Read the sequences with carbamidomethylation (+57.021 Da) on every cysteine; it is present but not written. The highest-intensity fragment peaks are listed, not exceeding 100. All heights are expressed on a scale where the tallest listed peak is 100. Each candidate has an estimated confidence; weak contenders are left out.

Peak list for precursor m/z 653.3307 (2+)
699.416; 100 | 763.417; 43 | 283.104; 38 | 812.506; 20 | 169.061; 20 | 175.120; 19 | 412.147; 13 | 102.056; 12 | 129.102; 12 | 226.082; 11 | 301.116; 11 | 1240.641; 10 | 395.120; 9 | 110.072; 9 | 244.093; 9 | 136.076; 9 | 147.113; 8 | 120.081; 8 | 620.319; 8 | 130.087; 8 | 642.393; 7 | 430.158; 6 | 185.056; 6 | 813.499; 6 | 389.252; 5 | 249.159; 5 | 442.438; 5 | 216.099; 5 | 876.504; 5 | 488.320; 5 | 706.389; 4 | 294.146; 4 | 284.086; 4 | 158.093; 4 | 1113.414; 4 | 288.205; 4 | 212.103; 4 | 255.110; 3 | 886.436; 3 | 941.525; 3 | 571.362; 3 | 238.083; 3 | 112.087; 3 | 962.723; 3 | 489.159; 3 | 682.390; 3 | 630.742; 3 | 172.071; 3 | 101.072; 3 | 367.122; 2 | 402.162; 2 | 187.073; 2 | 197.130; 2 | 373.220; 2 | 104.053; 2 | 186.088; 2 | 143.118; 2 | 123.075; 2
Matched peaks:
m/z 175.120: y(1) +R
m/z 288.205: y(2) +L
m/z 389.252: y(3) +T
m/z 488.320: y(4) +V
m/z 706.389: y(6) +AM[Oxidation]
m/z 763.417: y(7) +G
m/z 876.504: y(8) +I
m/z 187.073: b(2) +EG
m/z 301.116: b(3) +N
m/z 430.158: b(4) +E
m/z 158.093: y(1)-17
m/z 571.362: y(5)-64
m/z 642.393: y(6)-64
m/z 699.416: y(7)-64
m/z 812.506: y(8)-64
m/z 169.061: b(2)-18
m/z 283.104: b(3)-18
m/z 284.086: b(3)-17
m/z 412.147: b(4)-18
m/z 102.056: a(1)
m/z 402.162: a(4)
m/z 104.053: imm(M)
m/z 112.087: imm(R-17)
ID: EGNEIGAM[Oxidation]VTLR
Confidence: 99%
Modified residues: oxidation on M8
Chemical formula: C53H92N16O20S
Monoisotopic mass: 1304.6395 Da
Error: +5.7 ppm
Intensity explained: 65%
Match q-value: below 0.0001
Protein: Large ribosomal subunit protein uL5 (rplE, A0A0B7GX58)
Residues: 85-96
Measured neutral mass: 1304.647 Da

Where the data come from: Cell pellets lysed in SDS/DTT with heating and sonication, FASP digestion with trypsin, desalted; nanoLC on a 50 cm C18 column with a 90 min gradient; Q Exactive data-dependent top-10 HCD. Experimental condition: material: cell pellet. Protease used: trypsin. Acquired on Q Exactive.